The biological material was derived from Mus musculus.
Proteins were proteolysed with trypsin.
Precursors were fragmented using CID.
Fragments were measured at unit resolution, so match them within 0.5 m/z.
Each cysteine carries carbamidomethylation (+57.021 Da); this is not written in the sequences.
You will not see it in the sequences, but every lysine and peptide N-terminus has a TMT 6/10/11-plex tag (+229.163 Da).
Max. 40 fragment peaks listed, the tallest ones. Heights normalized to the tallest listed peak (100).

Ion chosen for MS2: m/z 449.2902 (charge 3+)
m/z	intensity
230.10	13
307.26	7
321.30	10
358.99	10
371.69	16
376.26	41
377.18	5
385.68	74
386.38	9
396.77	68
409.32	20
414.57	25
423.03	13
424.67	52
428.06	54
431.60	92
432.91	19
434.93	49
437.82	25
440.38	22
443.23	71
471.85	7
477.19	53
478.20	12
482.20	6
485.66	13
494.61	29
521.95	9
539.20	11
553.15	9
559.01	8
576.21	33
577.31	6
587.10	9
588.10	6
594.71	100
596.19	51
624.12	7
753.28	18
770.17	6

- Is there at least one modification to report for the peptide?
  None to report.

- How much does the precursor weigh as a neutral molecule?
  The calculation (m/z − 1.00728) × 3 returns 1344.849 Da.

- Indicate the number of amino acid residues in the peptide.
  8 amino acid residues.

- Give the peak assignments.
  b4++ = 321.30 | y1 = 376.26 | y1 13C = 377.18 | b5++ = 385.68 | y6++ = 424.67 | parent-H2O+++ = 443.23 | y7-H2O++ = 471.85 | y2 = 477.19 | y2 13C = 478.20 | b2-NH3 = 482.20 | b7++ = 485.66 | y3 = 576.21 | y3 13C = 577.31 | b5 = 770.17

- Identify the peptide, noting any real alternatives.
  {"RLAAEVTK": "near certain, 99%"}

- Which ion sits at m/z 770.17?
  You are looking at b5 at m/z 770.17, which corresponds to the first 5 residues (RLAAE), charge 1+.